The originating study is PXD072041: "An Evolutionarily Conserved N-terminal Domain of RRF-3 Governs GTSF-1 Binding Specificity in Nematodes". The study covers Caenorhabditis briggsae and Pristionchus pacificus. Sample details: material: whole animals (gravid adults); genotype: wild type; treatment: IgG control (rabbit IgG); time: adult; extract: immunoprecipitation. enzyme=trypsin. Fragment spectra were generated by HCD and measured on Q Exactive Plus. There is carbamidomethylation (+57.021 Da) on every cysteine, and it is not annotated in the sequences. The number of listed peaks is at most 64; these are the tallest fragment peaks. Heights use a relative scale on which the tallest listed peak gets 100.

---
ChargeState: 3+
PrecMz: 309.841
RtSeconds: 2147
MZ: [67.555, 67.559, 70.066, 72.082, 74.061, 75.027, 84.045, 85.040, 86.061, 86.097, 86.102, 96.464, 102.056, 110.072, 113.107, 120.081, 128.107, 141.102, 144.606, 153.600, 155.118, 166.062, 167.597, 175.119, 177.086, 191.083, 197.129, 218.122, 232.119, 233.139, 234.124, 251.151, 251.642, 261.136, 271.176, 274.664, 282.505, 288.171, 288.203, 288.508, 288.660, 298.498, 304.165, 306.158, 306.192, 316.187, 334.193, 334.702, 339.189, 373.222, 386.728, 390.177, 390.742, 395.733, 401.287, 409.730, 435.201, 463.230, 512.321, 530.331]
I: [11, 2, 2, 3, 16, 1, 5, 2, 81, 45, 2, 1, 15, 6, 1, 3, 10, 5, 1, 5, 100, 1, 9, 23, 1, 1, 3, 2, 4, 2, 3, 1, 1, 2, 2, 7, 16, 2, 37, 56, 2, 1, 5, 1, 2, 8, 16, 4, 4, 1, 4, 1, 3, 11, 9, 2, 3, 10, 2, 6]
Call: M(ox)IHELLR - 99%
Chemical formula: C40H70N12O11S
Share of listed intensity explained: 39%
Bonds covered: 5 of 6
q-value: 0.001
Neutral mass: 926.501 Da
Order not shown by the fragments: I2-H3
Fragment assignments: 84.045 [imm(E-H2O)], 86.097 [imm(L/I)], 102.056 [imm(E)], 110.072 [imm(H)], 144.606 [y2²⁺], 175.119 [y1], 197.129 [b2-CH4SO], 271.176 [y2-NH3], 288.203 [y2], 288.508 [parent-CH4SO³⁺], 304.165 [parent-NH3³⁺], 390.742 [y6²⁺], 401.287 [y3], 463.230 [b4-CH4SO], 512.321 [y4-H2O], 530.331 [y4]